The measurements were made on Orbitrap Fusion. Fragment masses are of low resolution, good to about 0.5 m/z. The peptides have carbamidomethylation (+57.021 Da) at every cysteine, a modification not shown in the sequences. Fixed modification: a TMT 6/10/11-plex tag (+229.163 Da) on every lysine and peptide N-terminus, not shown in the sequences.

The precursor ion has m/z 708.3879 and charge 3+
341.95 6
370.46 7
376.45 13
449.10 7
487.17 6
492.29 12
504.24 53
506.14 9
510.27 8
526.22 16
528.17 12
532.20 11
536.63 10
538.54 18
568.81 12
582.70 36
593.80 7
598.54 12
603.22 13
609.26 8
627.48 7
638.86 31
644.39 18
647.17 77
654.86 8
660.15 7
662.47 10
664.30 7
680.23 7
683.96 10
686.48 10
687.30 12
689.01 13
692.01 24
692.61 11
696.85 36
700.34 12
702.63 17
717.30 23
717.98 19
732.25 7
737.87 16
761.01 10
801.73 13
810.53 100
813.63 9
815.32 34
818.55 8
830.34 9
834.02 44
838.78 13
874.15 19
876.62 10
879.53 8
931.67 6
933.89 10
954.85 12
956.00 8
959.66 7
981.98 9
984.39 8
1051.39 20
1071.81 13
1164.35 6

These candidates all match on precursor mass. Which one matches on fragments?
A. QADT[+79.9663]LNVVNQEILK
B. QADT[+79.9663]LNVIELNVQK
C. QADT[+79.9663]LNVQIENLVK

B, i.e. QADT[+79.9663]LNVIELNVQK. Tally of matched b and y ions: 6 for A, 11 for B and 6 for C.

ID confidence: 0.99
Peaks accounted for: 487.17 y2-NH3, 504.24 y2, 526.22 b7 2+ or b3-H2O, 536.63 y7 2+, 582.70 b8 2+, 598.54 b9-H3PO4 2+, 603.22 y3, 647.17 b9 2+, 654.86 b10-H3PO4 2+, 700.34 y4-NH3 or y10 2+, 702.63 precursor-H2O 3+, 717.30 y4, 761.01 b11 2+, 810.53 b12 2+, 830.34 y5, 959.66 y6, 1051.39 b7, 1164.35 b8